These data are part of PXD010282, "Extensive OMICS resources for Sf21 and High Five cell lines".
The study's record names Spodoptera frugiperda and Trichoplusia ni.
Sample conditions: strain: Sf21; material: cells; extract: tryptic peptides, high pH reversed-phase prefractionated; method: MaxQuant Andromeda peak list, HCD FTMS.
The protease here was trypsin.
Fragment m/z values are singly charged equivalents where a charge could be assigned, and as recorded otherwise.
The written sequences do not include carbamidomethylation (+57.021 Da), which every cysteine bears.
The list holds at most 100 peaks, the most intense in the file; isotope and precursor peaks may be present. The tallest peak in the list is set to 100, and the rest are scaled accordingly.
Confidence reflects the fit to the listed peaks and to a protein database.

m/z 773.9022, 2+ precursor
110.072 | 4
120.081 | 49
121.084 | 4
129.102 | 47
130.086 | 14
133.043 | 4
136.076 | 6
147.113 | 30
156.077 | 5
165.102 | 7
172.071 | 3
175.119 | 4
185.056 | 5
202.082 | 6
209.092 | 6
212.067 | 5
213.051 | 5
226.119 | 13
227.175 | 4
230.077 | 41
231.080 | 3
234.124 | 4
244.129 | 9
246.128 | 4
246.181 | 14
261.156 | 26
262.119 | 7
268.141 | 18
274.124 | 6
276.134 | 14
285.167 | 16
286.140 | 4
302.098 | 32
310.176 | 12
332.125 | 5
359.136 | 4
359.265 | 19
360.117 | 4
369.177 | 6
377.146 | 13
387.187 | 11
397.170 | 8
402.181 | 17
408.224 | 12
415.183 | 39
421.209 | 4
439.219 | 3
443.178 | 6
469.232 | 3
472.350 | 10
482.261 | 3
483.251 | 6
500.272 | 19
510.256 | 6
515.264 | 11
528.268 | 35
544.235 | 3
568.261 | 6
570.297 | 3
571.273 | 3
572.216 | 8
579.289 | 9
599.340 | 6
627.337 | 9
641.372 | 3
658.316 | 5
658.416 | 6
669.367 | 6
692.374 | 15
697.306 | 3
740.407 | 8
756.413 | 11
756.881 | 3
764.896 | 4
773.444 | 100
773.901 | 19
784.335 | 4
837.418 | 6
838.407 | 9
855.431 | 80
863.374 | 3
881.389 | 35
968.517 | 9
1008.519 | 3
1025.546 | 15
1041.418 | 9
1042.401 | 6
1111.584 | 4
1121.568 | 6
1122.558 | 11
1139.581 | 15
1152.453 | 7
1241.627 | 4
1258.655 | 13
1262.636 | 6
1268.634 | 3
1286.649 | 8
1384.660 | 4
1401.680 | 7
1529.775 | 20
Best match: QRPTSVADIGNFNK [very strong]
Modified residues: none; Backbone bonds with an ion: 10 of 13; Measured neutral mass: 1545.790 Da; Residues the ladder does not order: Q1-R2, P3-S5
Peak assignments: 120.081 is F immonium; 121.084 is F immonium iso1; 129.102 is y1-H2O+; 130.086 is y1-NH3+; 147.113 is y1+; 244.129 is y2-NH3+; 261.156 is y2+; 268.141 is b2-NH3+; 285.167 is b2+; 286.140 is int(PTS); 408.224 is y3+; 570.297 is b5+; 571.273 is int(PTSVAD); 579.289 is y5+; 641.372 is a6+; 669.367 is b6+; 692.374 is y6+; 740.407 is b7+; 764.896 is precursor-H2O++; 773.901 is precursor++; 837.418 is b8-H2O+; 838.407 is b8-NH3+; 855.431 is b8+; 968.517 is b9+; 1008.519 is b10-NH3+; 1025.546 is b10+; 1111.584 is a11+; 1121.568 is b11-H2O+; 1122.558 is b11-NH3+; 1139.581 is b11+; 1258.655 is a12+; 1262.636 is y12+; 1268.634 is b12-H2O+; 1286.649 is b12+